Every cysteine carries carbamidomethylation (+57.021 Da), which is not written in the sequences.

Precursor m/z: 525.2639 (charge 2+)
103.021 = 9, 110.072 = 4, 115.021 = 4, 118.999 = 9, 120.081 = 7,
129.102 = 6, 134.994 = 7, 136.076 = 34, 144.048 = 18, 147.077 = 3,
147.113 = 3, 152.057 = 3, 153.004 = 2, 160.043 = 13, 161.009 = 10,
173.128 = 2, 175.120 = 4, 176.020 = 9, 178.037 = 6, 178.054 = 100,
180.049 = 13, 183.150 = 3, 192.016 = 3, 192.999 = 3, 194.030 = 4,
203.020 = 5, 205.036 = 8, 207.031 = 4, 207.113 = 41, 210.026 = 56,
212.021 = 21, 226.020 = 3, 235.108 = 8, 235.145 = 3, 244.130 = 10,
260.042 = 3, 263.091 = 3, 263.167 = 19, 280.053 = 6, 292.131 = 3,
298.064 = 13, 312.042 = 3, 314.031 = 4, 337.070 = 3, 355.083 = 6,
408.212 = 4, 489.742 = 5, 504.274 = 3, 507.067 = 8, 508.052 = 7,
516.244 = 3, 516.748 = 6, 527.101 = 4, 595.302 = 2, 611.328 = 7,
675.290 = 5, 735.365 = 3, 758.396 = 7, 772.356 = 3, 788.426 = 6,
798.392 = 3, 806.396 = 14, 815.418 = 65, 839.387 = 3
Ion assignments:
| m/z | ion |
|---|---|
| 147.077 | y1 |
| 244.130 | y2 |
| 611.328 | y6 |
| 758.396 | y7 |
| 815.418 | y8 |
| 408.212 | y8^2+ |
| 489.742 | y9^2+ |
| 235.108 | b2 |
| 292.131 | b3 |
| 595.302 | b5 |
| 806.396 | b8 |
| 798.392 | y8-17 |
| 207.113 | a2 |
| 516.748 | precursor-17^2+ |
| 120.081 | immonium F |
| 136.076 | immonium Y |
Interpretation: AYGFRGPGPQ
Match probability: 99%
PTMs: none | Formula: C48H68N14O13 | Precursor error: +4.0 ppm | Intensity explained: 33% | Bonds covered: 7 of 9 | From protein: Chromogranin-A (CHGA, P10645) | Protein positions: 380-389 | Measured neutral mass: 1048.513 Da

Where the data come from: The origin of the sample is Homo sapiens. Lysates: urea lysis, methanol/chloroform peptide extraction; supernatants acidified. Reduction/alkylation, Oasis HLB SPE. Nano-LC C18 (Poroshell 50 cm), 95 min gradient, Orbitrap Exploris 480 DDA, stepped HCD. Experimental condition: genotype: wild type. The proteins underwent trypsin digestion. The experiment used Orbitrap Exploris 480 as its mass spectrometer.